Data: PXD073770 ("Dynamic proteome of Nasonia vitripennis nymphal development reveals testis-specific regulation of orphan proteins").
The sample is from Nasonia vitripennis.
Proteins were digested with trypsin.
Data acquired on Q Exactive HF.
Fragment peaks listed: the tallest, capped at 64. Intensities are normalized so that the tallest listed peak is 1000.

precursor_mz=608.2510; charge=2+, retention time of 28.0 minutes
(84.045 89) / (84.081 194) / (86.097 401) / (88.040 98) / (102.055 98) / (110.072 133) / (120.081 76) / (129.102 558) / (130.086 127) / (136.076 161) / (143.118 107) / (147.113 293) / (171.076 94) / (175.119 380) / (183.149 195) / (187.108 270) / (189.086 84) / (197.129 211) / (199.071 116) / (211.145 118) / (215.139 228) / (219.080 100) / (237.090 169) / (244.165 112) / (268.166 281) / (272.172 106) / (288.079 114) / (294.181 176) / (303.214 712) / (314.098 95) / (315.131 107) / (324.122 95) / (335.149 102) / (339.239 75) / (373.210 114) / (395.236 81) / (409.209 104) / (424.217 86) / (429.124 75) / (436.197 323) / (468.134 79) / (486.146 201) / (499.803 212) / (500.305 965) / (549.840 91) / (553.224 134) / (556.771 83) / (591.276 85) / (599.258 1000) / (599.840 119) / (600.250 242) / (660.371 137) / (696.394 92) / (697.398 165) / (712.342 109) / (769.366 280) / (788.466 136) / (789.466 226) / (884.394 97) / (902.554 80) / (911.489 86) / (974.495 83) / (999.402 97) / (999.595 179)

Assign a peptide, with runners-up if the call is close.
  ESDDGIYTC[Carbamidomethyl]R (confident)

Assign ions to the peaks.
- immonium E-H2O, 84.045
- immonium L/I, 86.097
- immonium D, 88.040
- a1+, 102.055
- immonium Y, 136.076
- y1+, 175.119
- a2+, 189.086
- b2-H2O+, 199.071
- b3-H2O+, 314.098
- y2+, 335.149
- b4-H2O+, 429.124
- y3+, 436.197
- b5-H2O+, 486.146
- y4+, 599.258
- y5+, 712.342
- y6+, 769.366
- y7+, 884.394

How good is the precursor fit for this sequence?
Theoretical m/z 608.2510; mass error +0.1 ppm.